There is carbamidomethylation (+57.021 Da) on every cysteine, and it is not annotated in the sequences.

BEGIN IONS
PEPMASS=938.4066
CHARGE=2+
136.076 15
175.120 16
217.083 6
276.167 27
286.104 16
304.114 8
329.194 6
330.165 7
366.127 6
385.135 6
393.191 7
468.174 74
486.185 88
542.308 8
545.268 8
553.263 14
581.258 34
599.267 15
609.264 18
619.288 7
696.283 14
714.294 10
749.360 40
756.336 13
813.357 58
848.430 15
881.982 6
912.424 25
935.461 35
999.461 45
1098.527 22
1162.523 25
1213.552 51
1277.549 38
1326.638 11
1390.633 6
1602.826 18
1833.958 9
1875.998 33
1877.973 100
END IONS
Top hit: [-17.0265]-QASDTIDYSVGFTDM[+15.9949]AR
Estimated probability: 0.99
Runners-up: -
Elemental formula: C79H118N20O31S
Explained intensity: 77%
Cleavages seen: 11 of 16
Source protein: Thymidine phosphorylase (deoA, A0A156Q694)
Organism: Enterobacter cloacae
Observed mass: 1874.799 Da
Order taken from the database: Q1-D4, T13-D14, M15-A16
Peak assignments: 136.076 imm Y | 175.120 y1 | 217.083 internal-DT | 286.104 internal-SDT-H2O | 304.114 internal-SDT | 329.194 y3-CH4SO | 330.165 internal-DTI | 366.127 internal-DYS | 385.135 b4 | 393.191 y3 | 468.174 b5-H2O | 486.185 b5 | 545.268 y5-CH4SO | 581.258 b6-H2O | 599.267 b6 | 609.264 y5 | 696.283 b7-H2O | 714.294 b7 | 749.360 y7-CH4SO | 756.336 y6 | 813.357 y7 | 848.430 y8-CH4SO | 912.424 y8 | 935.461 y9-CH4SO | 999.461 y9 | 1098.527 y10-CH4SO | 1162.523 y10 | 1213.552 y11-CH4SO | 1277.549 y11 | 1326.638 y12-CH4SO | 1390.633 y12

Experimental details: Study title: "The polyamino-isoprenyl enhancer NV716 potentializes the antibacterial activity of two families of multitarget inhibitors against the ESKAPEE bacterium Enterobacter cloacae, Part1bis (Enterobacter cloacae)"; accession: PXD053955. Sample origin: Enterobacter cloacae. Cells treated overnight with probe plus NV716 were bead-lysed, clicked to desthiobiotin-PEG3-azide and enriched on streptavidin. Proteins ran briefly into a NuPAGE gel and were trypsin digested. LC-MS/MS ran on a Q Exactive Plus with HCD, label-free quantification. The sample: strain: ATCC 23355; material: cell lysate; extract: streptavidin enrichment of click-labelled proteins. Proteins were digested with trypsin. Spectra from Q Exactive Plus. Peaks come from MaxQuant's processed lists, in which most multiply charged fragments are given as 1+.